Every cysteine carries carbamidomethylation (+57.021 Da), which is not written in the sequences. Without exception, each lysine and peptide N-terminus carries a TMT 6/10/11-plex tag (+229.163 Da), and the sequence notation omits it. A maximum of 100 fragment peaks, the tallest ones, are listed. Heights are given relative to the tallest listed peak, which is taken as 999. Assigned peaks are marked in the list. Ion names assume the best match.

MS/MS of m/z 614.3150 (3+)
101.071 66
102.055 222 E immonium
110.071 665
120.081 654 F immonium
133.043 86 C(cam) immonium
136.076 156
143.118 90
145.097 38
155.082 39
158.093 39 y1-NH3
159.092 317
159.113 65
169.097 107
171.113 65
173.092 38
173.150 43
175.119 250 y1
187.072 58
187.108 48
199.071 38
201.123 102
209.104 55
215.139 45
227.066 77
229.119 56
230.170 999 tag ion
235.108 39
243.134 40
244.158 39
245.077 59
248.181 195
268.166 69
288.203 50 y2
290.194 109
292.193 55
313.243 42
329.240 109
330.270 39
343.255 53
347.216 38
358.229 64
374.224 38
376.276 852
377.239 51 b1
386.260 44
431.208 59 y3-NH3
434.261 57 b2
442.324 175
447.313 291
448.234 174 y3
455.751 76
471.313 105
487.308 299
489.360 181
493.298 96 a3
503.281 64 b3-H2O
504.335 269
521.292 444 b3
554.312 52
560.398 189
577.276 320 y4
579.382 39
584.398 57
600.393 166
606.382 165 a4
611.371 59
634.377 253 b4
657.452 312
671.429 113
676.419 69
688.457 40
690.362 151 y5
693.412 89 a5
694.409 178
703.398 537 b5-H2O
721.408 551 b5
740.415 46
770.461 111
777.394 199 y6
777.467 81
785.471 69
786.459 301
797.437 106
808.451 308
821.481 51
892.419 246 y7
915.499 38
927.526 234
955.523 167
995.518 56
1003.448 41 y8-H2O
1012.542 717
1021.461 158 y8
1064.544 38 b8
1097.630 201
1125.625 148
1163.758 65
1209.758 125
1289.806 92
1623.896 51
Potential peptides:
1. FGSLSVEDSLECLR [almost certain, 99%]
Chemical formula: C76[13C]4H130N19[15N]O27S
Theoretical neutral mass: 1839.9240 Da
Mass error: -0.4 ppm
Intensity explained: 38%
Protein: Clathrin heavy chain 1 (CLTC, Q00610)
Protein positions: 655-668
Organism: Homo sapiens
Measured neutral mass: 1839.923 Da
Stretches of unproven order: none

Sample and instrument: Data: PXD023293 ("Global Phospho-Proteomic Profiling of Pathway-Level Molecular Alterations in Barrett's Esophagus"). Taxonomy: Homo sapiens. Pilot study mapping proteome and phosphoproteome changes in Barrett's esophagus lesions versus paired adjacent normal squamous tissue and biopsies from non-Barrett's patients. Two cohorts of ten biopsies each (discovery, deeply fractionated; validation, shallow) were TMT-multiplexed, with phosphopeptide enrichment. Experimental condition: material: esophageal biopsy; multiplexed: Barrett's esophagus, paired adjacent normal and non-Barrett's control biopsies. Digest: trypsin. Which instrument? Q Exactive HF-X. Processing: isotope clusters collapsed and converted to charge 1; other peaks left as measured.